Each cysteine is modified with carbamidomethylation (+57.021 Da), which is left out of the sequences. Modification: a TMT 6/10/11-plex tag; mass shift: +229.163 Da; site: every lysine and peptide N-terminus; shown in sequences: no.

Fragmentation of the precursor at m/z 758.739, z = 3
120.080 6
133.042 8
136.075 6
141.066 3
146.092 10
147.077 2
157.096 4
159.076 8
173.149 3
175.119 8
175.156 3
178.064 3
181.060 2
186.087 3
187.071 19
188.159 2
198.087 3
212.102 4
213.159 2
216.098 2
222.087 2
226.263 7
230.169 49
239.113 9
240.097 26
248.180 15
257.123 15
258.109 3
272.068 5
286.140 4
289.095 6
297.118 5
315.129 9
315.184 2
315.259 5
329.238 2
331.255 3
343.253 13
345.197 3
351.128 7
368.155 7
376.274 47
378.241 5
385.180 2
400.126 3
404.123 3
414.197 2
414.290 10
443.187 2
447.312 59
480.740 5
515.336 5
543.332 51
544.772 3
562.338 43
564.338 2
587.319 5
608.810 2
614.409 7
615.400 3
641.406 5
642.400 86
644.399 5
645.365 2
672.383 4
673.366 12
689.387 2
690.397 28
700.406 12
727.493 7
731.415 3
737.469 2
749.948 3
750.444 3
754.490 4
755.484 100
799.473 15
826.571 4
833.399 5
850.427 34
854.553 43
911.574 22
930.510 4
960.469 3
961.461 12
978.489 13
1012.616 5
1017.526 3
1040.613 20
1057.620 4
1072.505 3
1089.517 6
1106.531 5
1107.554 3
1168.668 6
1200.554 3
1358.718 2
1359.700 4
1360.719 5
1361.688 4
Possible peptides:
* LAEVLVGEQQQCQDAK	0.90
Modified residues: only the fixed ones
Calculated monoisotopic mass: 2273.2091 Da
Explained intensity: 77%
Cleavages seen: 15 of 15
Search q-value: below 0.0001
Precursor neutral mass: 2273.195 Da
Order not fixed by the main ion series: none
Matched peaks: 376.274 -> y1; 447.312 -> y2; 562.338 -> y3; 690.397 -> y4; 850.427 -> y5; 978.489 -> y6; 343.253 -> b1; 414.290 -> b2; 543.332 -> b3; 642.400 -> b4; 755.484 -> b5; 854.553 -> b6; 911.574 -> b7; 1040.613 -> b8; 1168.668 -> b9; 672.383 -> y4-H2O; 673.366 -> y4-NH3; 833.399 -> y5-NH3; 960.469 -> y6-H2O; 961.461 -> y6-NH3; 480.740 -> y6-H2O++; 1089.517 -> y7-NH3; 544.772 -> y7-H2O++; 737.469 -> b5-H2O; 315.259 -> a1; 515.336 -> a3; 614.409 -> a4; 727.493 -> a5; 1012.616 -> a8; 157.096 -> VG internal; 159.076 -> GE-CO internal; 187.071 -> GE internal; 213.159 -> VL internal; 240.097 -> EQ-H2O internal; 257.123 -> QQ internal; 258.109 -> EQ internal; 286.140 -> VGE internal; 289.095 -> QC internal; 297.118 -> GEQ-H2O internal; 315.129 -> GEQ internal; 385.180 -> QQQ internal; 404.123 -> CQD internal; 414.197 -> VGEQ internal; 443.187 -> GEQQ internal; 133.042 -> imm. C(cam); 230.169 -> cleaved tag

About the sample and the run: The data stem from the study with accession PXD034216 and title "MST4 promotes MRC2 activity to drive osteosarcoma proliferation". The sample was prepared from Homo sapiens. Sample details: strain: SaOS-2; material: osteosarcoma cells; tmt mix: MST4 overexpression and empty vector control, three replicates each. Proteins were cut into peptides with trypsin. Data were collected with HCD fragmentation on Orbitrap Fusion.